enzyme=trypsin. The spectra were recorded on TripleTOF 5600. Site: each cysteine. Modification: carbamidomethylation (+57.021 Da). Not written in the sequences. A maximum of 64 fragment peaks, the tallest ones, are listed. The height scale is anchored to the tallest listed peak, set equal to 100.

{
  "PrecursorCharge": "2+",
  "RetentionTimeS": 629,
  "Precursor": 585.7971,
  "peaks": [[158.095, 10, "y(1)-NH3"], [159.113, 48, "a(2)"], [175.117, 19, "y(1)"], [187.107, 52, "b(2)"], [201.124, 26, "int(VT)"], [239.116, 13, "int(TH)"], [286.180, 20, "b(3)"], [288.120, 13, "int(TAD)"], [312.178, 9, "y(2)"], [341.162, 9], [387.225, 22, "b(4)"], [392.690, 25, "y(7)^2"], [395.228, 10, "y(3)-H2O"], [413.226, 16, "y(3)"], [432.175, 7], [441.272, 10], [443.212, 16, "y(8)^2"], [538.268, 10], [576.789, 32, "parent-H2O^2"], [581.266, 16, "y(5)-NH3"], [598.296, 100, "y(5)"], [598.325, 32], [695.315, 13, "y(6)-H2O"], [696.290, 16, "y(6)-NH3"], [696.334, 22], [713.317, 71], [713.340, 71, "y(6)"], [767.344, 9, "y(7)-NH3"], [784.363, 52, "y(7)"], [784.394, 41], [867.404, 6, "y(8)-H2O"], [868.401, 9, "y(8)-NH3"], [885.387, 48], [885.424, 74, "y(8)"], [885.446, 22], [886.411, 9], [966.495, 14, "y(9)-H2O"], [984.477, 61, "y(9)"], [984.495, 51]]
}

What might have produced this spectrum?
SVVTADGQTHR, high, 99%

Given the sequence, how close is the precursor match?
Theoretical m/z = 585.7967, thus error = +0.6 ppm.